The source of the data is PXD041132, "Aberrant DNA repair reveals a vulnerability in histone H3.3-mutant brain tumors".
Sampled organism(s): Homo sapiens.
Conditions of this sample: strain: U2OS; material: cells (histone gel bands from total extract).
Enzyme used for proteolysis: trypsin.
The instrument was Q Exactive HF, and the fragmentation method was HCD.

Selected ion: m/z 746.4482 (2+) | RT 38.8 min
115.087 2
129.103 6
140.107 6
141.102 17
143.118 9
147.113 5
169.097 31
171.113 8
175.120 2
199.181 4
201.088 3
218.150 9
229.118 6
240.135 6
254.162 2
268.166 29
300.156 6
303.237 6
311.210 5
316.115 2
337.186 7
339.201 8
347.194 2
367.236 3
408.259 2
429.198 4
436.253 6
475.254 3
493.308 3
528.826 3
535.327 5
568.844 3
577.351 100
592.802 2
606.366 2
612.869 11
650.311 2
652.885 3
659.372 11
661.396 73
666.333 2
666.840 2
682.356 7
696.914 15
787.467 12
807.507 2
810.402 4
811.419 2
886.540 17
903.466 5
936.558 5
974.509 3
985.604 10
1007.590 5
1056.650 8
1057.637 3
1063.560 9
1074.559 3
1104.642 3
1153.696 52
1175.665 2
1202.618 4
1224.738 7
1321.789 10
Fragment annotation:
577.351: y10++
661.396: y12++
1153.696: y10+
169.097: int(AP)
268.166: b3+
886.540: y7+
141.102: int(AP-CO)
696.914: y13++
787.467: y6+
612.869: y11++
659.372: y5+
1321.789: y12+
985.604: y8+
143.118: a2+
218.150: y2+
339.201: b4+
171.113: b2+
1056.650: y9+
1224.738: y11+
337.186: int(APAP)
129.103: y1-H2O+
240.135: int(APA)
436.253: b5+
311.210: a4+
147.113: y1+
535.327: int(PAPAVV)
493.308: y8++
528.826: y9++
475.254: y4+
367.236: int(PAVV)
201.088: int(EA)
652.885: y12-NH3++
568.844: y10-NH3++
606.366: b7+
347.194: y3+
408.259: b9-H2O++
Interpretation: VAPAPAVVKK[Propionyl]QEAK
Confidence in the match: 0.85
Could also be: none
Mods: propionylation on K10 | Calculated monoisotopic mass: 1490.8821 Da | Precursor error: -0.1 ppm | Matched intensity: 83% | Bond coverage: 13 of 13 | Species: Homo sapiens | Precursor neutral mass: 1490.882 Da